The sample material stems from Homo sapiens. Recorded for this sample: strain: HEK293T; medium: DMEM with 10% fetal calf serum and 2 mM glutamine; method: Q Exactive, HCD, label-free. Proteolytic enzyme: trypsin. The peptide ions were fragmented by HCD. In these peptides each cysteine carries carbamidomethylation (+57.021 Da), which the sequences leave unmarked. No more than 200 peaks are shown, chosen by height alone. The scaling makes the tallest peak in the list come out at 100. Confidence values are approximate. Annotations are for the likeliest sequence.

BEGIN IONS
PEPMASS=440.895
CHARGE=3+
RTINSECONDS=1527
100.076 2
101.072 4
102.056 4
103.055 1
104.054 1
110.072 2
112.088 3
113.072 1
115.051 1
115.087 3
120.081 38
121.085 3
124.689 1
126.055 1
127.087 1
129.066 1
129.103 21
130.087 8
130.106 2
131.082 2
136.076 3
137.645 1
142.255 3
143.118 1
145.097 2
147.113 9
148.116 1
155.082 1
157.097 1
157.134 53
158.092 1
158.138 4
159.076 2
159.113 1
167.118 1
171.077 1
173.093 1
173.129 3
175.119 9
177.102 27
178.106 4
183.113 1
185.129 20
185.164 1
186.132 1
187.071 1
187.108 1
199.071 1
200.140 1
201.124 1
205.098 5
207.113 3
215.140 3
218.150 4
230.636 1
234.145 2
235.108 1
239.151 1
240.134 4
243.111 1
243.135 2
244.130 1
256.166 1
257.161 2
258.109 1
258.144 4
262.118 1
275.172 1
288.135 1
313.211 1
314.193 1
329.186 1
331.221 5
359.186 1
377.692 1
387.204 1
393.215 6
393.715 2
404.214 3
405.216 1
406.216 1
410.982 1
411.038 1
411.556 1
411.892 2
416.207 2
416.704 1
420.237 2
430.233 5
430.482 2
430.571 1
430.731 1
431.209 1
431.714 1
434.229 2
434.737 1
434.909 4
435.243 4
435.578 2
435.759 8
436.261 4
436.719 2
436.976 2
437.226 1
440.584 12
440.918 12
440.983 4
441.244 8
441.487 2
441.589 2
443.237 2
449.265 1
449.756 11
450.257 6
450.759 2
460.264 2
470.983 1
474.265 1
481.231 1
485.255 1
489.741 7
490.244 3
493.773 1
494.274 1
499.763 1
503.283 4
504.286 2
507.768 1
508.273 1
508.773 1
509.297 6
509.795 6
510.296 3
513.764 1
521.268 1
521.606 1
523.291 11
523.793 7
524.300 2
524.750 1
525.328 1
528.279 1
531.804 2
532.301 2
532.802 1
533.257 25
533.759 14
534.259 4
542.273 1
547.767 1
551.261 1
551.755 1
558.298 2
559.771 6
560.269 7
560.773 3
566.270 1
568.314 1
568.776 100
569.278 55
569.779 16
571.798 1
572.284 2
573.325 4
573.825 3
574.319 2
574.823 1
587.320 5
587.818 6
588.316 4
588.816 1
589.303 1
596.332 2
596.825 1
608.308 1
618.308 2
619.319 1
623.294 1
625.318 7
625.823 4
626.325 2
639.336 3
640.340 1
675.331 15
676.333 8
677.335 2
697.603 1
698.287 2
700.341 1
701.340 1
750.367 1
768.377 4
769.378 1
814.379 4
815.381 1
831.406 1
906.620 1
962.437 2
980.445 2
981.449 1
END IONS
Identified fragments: 101.07 [imm(Q)] | 102.06 [imm(E)] | 112.09 [imm(R-NH3)] | 120.08 [imm(F)] | 121.09 [imm(F) 13C] | 131.08 [AS-CO internal] | 157.13 [a2] | 158.09 [y1-NH3] | 158.14 [a2 13C] | 159.08 [AS internal] | 167.12 [b2-H2O] | 175.12 [y1] | 185.13 [b2] | 186.13 [b2 13C] | 207.11 [SF-CO internal] | 230.64 [y3²⁺] | 235.11 [SF internal] | 243.11 [NQ internal] | 256.17 [b3] | 258.11 [QE internal] | 262.12 [FN internal] | 313.21 [y2-H2O] | 314.19 [y2-NH3] | 331.22 [y2] | 359.19 [y5²⁺] | 416.21 [y6²⁺] | 443.24 [y3-NH3] | 460.26 [y3] | 481.23 [y7-NH3²⁺] | 489.74 [y7²⁺] | 490.24 [y7²⁺ 13C] | 524.75 [y8-NH3²⁺] | 533.26 [y8²⁺] | 533.76 [y8²⁺ 13C] | 534.26 [y8²⁺ 13C2] | 559.77 [y9-H2O²⁺] | 560.27 [y9-H2O²⁺ 13C] | 560.77 [y9-H2O²⁺ 13C2] | 568.78 [y9²⁺] | 569.28 [y9²⁺ 13C] | 569.78 [y9²⁺ 13C2] | 572.28 [y4-NH3] | 589.30 [y4] | 625.32 [y10²⁺] | 625.82 [y10²⁺ 13C] | 626.33 [y10²⁺ 13C2] | 700.34 [y5-NH3] | 701.34 [y5-NH3 13C] | 814.38 [y6-NH3] | 815.38 [y6-NH3 13C] | 831.41 [y6]
Leading candidate: ALASFNQEERR [0.99]
Modifications: none; Molecular formula: C55H89N19O19; Calculated monoisotopic mass: 1319.6582 Da; Measured neutral mass: 1319.663 Da; Residues the ladder does not order: none